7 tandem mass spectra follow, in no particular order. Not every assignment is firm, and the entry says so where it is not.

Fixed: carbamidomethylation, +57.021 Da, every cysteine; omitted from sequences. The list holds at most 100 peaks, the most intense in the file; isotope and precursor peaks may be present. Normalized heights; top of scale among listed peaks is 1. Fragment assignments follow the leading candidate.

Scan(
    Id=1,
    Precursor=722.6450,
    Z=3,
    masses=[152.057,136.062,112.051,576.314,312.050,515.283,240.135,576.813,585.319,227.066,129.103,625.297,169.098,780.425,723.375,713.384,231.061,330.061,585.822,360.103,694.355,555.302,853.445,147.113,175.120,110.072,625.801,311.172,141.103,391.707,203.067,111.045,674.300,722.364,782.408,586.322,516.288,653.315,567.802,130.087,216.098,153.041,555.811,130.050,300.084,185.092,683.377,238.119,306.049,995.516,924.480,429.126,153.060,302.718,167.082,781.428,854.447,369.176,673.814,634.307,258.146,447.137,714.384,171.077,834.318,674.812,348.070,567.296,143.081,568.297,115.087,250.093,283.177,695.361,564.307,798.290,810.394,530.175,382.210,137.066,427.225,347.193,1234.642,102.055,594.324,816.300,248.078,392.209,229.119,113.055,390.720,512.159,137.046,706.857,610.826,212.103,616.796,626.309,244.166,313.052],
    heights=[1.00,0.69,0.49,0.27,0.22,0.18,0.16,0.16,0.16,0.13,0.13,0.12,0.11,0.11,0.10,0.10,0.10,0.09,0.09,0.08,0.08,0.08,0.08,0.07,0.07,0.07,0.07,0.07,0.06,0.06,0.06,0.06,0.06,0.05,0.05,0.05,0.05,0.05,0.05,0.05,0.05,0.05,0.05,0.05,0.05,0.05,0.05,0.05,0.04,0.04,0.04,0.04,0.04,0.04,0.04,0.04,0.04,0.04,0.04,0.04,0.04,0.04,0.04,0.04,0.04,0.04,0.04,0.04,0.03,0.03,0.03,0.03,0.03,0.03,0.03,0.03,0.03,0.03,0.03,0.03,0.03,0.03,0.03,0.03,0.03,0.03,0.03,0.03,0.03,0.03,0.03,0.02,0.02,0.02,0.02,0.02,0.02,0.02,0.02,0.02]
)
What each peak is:
147.11 y1
347.19 y3
515.28 y5
258.15 y5²⁺
713.38 y7
130.05 b1
360.10 b3
447.14 b4
834.32 b8
129.10 y1-H2O
130.09 y1-NH3
782.41 y8-H3PO4
391.71 y8-H3PO4²⁺
853.45 y9-H3PO4
427.23 y9-H3PO4²⁺
924.48 y10-H3PO4
995.52 y11-H3PO4
1234.64 y14-H3PO4
227.07 b2-H2O
429.13 b4-H2O
530.18 b5-H2O
816.30 b8-H2O
102.06 a1
392.21 y8-H3PO4²⁺ isotope
516.29 y5 isotope
714.38 y7 isotope
854.45 y9-H3PO4 isotope
Match: (ac)-SDDSTTNAPAAAAAS(ph)PTPAAEK (99%)
Modified residues: acetylation on the N-terminus and phosphorylation on S15; Theoretical neutral mass: 2164.9162 Da; Precursor mass error: -1.4 ppm; Backbone bonds with an ion: 8 of 21; Protein match: PWWP domain-containing protein (crf4-3, Q7SH45); Species: Neurospora crassa; Measured neutral mass: 2164.913 Da

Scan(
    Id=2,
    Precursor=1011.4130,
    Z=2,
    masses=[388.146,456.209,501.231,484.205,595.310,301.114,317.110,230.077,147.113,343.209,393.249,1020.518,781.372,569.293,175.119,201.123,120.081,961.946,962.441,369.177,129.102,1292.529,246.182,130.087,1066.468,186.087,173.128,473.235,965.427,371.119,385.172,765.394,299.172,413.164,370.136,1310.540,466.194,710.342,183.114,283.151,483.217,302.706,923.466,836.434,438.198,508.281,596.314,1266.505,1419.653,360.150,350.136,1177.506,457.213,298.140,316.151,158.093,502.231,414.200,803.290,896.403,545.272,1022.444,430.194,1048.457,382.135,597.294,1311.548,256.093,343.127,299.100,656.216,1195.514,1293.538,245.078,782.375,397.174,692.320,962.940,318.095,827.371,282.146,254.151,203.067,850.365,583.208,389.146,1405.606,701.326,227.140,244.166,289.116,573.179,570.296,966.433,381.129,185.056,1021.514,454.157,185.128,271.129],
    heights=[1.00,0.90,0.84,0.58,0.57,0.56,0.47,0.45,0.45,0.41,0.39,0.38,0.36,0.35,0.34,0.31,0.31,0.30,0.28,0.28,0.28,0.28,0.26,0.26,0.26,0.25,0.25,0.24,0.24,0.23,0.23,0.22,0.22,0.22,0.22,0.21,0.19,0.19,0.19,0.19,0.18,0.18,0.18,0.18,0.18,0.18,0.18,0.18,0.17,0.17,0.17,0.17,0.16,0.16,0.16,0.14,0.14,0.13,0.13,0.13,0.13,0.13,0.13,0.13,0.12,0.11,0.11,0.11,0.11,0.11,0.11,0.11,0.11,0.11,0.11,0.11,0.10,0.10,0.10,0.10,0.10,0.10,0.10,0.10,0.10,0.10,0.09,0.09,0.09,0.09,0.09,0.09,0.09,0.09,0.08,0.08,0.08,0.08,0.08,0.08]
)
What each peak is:
147.11 y1
246.18 y2
393.25 y3
508.28 y4
595.31 y5
710.34 y6
781.37 y7
896.40 y8
201.12 b2
316.15 b3
430.19 b4
501.23 b5
129.10 y1-H2O
130.09 y1-NH3
692.32 y6-H2O
965.43 y9-H3PO4
1066.47 y10-H3PO4
1195.51 y11-H3PO4
1310.54 y12-H3PO4
183.11 b2-H2O
298.14 b3-H2O
413.16 b4-NH3
483.22 b5-H2O
484.21 b5-NH3
597.29 b6-NH3
173.13 a2
473.24 a5
299.10 int. SDN-H2O
299.17 int. NAI
301.11 int. DNA
317.11 int. SDN
318.10 int. DSD
350.14 int. SDF
388.15 int. SDNA
414.20 int. DNAI
120.08 immonium F
389.15 int. SDNA isotope
502.23 b5 isotope
596.31 y5 isotope
782.38 y7 isotope
966.43 y9-H3PO4 isotope
1311.55 y12-H3PO4 isotope
Match: LSDNAIDETS(ph)DADSDFVK (60%); LSDNAIDET(ph)SDADSDFVK (40%)
The peaks do not settle the modification site.
Protein match: Polyamine acetyltransferase (NCU05291, Q7S907); Species: Neurospora crassa; Measured neutral mass: 2020.811 Da

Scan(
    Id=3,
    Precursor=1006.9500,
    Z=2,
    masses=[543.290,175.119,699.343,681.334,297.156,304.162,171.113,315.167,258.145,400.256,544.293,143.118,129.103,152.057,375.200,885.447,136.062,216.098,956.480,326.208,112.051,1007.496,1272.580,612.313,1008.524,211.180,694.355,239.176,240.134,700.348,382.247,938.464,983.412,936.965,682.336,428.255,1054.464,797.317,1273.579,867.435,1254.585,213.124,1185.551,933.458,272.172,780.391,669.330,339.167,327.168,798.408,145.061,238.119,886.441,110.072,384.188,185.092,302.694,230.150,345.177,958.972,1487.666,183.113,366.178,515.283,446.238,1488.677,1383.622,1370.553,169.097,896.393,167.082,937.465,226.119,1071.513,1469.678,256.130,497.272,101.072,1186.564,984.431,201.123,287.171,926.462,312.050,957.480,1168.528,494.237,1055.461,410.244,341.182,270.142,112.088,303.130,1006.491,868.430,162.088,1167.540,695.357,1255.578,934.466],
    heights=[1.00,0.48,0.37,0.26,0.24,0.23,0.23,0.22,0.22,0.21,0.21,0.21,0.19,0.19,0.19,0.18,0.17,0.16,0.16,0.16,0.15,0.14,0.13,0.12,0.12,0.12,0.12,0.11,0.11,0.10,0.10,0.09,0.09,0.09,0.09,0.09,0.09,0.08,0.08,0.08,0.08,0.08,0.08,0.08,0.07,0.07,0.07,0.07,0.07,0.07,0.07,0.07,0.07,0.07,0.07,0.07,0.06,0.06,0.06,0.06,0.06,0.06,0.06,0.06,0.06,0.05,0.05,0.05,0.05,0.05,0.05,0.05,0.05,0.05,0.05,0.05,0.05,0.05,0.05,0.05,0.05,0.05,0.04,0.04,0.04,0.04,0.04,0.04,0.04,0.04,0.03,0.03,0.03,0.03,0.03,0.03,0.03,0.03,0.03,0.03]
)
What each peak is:
175.12 y1
304.16 y2
375.20 y3
446.24 y4
543.29 y5
797.32 y7
896.39 y8
983.41 y9
1054.46 y10
1370.55 y13
171.11 b2
258.15 b3
315.17 b4
428.26 b5
515.28 b6
612.31 y6-H3PO4
699.34 y7-H3PO4
798.41 y8-H3PO4
885.45 y9-H3PO4
956.48 y10-H3PO4
1071.51 y11-H3PO4
1185.55 y12-H3PO4
1272.58 y13-H3PO4
1487.67 y15-H3PO4
240.13 b3-H2O
297.16 b4-H2O
410.24 b5-H2O
497.27 b6-H2O
1469.68 b16-H3PO4
143.12 a2
230.15 a3
287.17 a4
400.26 a5
145.06 int. SG
169.10 int. PA
183.11 int. LS-H2O
201.12 int. LS
216.10 int. SQ
303.13 int. SQS
345.18 int. SGLS
101.07 immonium Q
112.09 immonium R-NH3
544.29 y5 isotope
700.35 y7-H3PO4 isotope
957.48 y10-H3PO4 isotope
1055.46 y10 isotope
1186.56 y12-H3PO4 isotope
1273.58 y13-H3PO4 isotope
1488.68 y15-H3PO4 isotope
Match: GLSGLSQSNDASVSS(ph)PAAER (99%)
Modified residues: phosphorylation on S15; Theoretical neutral mass: 2011.8848 Da; Precursor mass error: +0.3 ppm; Backbone bonds with an ion: 15 of 19; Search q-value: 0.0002; Protein match: Translation initiation factor 4E (NCU03717, Q7S7Y2); Species: Neurospora crassa; Measured neutral mass: 2011.885 Da

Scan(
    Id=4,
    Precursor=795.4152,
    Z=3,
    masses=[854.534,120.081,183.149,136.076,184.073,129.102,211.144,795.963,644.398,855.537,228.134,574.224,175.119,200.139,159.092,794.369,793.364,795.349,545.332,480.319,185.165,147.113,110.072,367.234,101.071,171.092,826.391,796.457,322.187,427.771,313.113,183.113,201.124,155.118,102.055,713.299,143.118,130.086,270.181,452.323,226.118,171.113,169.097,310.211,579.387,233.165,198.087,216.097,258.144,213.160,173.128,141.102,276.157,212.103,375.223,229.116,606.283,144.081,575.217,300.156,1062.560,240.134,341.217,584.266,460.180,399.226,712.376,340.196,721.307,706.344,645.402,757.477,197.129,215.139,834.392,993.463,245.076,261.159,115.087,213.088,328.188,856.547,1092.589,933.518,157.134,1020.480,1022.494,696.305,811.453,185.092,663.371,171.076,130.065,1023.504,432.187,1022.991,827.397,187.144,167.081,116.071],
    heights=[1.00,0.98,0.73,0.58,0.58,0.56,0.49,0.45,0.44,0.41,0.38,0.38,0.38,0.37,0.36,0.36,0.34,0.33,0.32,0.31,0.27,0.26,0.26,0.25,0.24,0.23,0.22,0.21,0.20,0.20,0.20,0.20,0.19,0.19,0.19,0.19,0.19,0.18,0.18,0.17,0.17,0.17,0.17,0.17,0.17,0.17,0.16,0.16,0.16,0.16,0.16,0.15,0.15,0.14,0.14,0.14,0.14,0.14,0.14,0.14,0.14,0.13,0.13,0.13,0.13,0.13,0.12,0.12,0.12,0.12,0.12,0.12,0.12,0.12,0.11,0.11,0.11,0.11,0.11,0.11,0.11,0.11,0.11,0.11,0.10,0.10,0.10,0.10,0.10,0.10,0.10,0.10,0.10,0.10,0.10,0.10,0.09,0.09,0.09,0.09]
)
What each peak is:
147.11 y1
276.16 y2
375.22 y3
545.33 y5
644.40 y6
757.48 y7
854.53 y8
427.77 y8²⁺
216.10 b2
129.10 y1-H2O
130.09 y1-NH3
258.14 y2-H2O
198.09 b2-H2O
313.11 b3-NH3
460.18 b4-NH3
574.22 b5-H2O
575.22 b5-NH3
101.07 a1
270.18 int. IVG
310.21 int. PIV
340.20 int. PNK
367.23 int. PIVG
399.23 int. GLVE
480.32 int. PIVGL
579.39 int. PIVGLV
584.27 int. PNKED
102.06 immonium E
120.08 immonium F
645.40 y6 isotope
855.54 y8 isotope
856.55 y8 2nd isotope
Match: QSNFDPNKEDELLPIVGLVEK (90%)
Modified residues: none; Theoretical neutral mass: 2383.2271 Da; Precursor mass error: -1.4 ppm; Backbone bonds with an ion: 8 of 20; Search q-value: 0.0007; Protein match: aspartyl aminopeptidase (NCU00122, Q7RYK7); Species: Neurospora crassa; Measured neutral mass: 2383.224 Da

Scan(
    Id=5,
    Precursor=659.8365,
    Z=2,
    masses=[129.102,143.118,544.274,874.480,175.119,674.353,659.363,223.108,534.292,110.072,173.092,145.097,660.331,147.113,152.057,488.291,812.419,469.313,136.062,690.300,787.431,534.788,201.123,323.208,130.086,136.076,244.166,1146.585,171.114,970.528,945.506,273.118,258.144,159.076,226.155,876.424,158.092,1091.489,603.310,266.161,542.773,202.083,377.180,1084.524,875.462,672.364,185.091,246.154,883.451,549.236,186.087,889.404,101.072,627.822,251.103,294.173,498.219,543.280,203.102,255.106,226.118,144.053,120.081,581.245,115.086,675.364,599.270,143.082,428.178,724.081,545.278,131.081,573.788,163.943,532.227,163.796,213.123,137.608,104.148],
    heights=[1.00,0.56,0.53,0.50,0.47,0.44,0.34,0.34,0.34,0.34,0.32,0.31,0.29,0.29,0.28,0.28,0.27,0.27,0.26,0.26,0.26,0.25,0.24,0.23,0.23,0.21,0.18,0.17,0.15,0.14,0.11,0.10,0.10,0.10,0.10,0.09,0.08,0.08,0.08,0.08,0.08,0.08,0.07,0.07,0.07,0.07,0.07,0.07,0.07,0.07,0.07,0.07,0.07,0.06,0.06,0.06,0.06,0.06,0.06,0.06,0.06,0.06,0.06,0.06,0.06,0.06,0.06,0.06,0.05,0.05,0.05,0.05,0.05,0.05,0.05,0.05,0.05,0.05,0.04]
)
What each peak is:
175.12 y1
488.29 y4
603.31 y5
674.35 y6
787.43 y7
874.48 y8
945.51 y9
1146.59 y11
573.79 y11²⁺
173.09 b2
532.23 b6
158.09 y1-NH3
428.18 b5-NH3
145.10 a2
255.11 int. ASN-H2O
273.12 int. ASN
Match: TASNASLADANKR (99%)
Modified residues: none; Theoretical neutral mass: 1317.6637 Da; Precursor mass error: -4.0 ppm; Backbone bonds with an ion: 8 of 12; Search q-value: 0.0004; Protein match: Translation initiation factor eIF4E3 (NCU09546, Q7S2B5); Species: Neurospora crassa; Measured neutral mass: 1317.658 Da

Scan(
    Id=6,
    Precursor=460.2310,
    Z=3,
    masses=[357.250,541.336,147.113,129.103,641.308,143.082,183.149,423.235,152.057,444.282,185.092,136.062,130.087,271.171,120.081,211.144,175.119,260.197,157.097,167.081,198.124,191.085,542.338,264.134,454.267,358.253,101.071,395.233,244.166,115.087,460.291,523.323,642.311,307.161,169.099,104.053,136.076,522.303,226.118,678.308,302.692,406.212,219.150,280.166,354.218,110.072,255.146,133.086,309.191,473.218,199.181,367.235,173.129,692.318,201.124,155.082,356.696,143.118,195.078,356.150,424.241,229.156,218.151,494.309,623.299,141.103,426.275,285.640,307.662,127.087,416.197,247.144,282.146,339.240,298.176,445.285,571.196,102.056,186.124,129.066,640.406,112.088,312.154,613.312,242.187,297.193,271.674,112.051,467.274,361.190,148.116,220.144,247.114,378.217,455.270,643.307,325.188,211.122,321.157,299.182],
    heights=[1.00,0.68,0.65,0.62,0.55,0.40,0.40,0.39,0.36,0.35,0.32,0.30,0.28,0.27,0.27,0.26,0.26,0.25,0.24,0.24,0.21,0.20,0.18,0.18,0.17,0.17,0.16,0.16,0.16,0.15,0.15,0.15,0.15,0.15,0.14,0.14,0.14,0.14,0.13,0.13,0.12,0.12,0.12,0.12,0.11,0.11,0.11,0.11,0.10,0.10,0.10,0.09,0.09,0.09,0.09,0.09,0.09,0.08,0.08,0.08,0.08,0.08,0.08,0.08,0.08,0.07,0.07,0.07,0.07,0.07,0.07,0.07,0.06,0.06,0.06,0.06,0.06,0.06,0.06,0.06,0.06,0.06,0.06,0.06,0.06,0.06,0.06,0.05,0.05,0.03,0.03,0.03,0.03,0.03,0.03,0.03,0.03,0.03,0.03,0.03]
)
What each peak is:
147.11 y1
260.20 y2
357.25 y3
444.28 y4
541.34 y5
271.17 y5²⁺
640.41 y6
571.20 b5
129.10 y1-H2O
130.09 y1-NH3
242.19 y2-H2O
339.24 y3-H2O
426.28 y4-H2O
523.32 y5-H2O
416.20 b4-H3PO4
473.22 b5-H3PO4
285.64 b6-H3PO4²⁺
641.31 b7-H3PO4
321.16 b7-H3PO4²⁺
191.09 a2
226.12 int. GPA
264.13 int. PSP-H2O
280.17 int. SPL-H2O
282.15 int. PSP
298.18 int. SPL
325.19 int. GPAV
104.05 immonium M
148.12 y1 isotope
271.67 y5²⁺ isotope
358.25 y3 isotope
445.29 y4 isotope
542.34 y5 isotope
642.31 b7-H3PO4 isotope
Match: SMS(ph)KGPAVPSPLK (80%); S(ph)MSKGPAVPSPLK (15%)
The peaks do not settle the modification site.
Protein match: Condensin complex subunit 2 (NCU02828, Q7SCS0); Species: Neurospora crassa; Measured neutral mass: 1377.671 Da

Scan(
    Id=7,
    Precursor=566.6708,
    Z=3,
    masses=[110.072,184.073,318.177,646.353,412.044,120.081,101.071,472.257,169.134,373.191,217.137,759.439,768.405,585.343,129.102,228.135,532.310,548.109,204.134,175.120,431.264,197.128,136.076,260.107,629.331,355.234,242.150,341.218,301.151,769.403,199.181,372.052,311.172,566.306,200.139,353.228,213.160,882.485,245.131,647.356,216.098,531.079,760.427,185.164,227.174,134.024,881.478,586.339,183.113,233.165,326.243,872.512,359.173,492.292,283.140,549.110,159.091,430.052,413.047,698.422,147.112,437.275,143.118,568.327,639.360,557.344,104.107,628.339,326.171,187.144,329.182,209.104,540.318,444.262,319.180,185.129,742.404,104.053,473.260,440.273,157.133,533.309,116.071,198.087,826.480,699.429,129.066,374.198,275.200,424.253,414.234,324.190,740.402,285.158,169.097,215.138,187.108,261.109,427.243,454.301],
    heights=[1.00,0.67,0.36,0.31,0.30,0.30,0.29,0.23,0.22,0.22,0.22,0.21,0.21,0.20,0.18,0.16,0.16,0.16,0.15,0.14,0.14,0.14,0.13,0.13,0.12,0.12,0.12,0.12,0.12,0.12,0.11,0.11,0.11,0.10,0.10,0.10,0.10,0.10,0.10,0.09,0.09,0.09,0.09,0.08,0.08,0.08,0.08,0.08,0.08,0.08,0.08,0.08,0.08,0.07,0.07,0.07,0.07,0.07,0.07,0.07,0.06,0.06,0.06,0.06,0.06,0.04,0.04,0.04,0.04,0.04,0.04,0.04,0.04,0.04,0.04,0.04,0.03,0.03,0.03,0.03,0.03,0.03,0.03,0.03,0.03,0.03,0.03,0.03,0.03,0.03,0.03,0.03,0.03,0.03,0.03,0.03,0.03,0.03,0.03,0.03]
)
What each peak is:
147.11 y1
204.13 y2
318.18 y3
431.26 y4
532.31 y5
646.35 y6
759.44 y7
872.51 y8
557.34 y10²⁺
245.13 b2
373.19 b3
472.26 b4
585.34 b5
698.42 b6
826.48 b7
129.10 y1-H2O
187.11 y2-NH3
301.15 y3-NH3
414.23 y4-NH3
628.34 y6-H2O
629.33 y6-NH3
742.40 y7-NH3
568.33 b5-NH3
217.14 a2
444.26 a4
285.16 int. ING
311.17 int. LNT-H2O
326.24 int. VLL
329.18 int. LNT
341.22 int. QVL
355.23 int. LLQ
359.17 int. MQV
454.30 int. QVLL
101.07 immonium Q
104.05 immonium M
319.18 y3 isotope
374.20 b3 isotope
473.26 b4 isotope
533.31 y5 isotope
647.36 y6 isotope
699.43 b6 isotope
Match: IMQVLLQLLNTINGK (99%)
Modified residues: none; Theoretical neutral mass: 1696.9910 Da; Precursor mass error: -0.2 ppm; Backbone bonds with an ion: 13 of 14; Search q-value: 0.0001; Protein match: Importin-95 (NCU02011, Q7SFM1); Species: Neurospora crassa; Measured neutral mass: 1696.991 Da

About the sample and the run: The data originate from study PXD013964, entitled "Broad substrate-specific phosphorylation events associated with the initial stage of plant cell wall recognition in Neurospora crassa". The sample comes from Neurospora crassa. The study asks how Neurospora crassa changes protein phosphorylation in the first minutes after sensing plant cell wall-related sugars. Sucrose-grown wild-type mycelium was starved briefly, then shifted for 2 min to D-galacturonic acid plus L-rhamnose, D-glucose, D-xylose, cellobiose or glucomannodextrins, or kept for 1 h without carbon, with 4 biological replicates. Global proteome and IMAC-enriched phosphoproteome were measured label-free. The enzyme used for digestion was trypsin. The peptides were measured on Q Exactive.